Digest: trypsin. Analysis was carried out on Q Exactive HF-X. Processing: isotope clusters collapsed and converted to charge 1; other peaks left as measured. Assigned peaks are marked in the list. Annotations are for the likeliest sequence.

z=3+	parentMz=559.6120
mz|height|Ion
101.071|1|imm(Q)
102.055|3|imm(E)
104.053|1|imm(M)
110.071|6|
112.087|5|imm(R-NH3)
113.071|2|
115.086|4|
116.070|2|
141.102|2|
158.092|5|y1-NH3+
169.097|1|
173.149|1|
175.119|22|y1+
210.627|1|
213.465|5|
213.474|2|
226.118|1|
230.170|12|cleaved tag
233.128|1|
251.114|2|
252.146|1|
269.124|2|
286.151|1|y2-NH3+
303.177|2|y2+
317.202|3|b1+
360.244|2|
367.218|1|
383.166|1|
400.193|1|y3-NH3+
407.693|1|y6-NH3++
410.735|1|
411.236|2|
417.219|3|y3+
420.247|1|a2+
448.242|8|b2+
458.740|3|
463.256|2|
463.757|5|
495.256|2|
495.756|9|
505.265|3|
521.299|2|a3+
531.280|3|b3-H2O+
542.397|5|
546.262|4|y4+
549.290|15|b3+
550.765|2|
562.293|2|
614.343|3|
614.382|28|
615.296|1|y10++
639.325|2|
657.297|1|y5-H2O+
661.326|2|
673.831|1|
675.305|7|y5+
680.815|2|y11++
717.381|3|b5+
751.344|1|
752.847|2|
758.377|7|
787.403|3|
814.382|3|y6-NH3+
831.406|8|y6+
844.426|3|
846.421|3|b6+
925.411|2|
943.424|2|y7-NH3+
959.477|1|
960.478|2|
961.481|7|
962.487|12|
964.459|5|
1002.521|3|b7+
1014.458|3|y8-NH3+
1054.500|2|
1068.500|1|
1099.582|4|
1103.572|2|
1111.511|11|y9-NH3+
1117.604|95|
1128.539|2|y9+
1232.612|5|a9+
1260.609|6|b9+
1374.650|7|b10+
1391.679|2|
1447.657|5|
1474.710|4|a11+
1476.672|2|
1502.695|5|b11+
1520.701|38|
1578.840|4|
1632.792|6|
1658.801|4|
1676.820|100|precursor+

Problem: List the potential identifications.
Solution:
* (tmt)-SMTPAEREENQR	very high

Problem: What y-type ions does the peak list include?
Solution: y1, y2, y3, y4, y5, y6, y9, y10 and y11.

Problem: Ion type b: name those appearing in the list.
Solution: b1, b2, b3, b5, b6, b7, b9, b10 and b11.

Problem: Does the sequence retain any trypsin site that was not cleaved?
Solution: n = 1; after R7.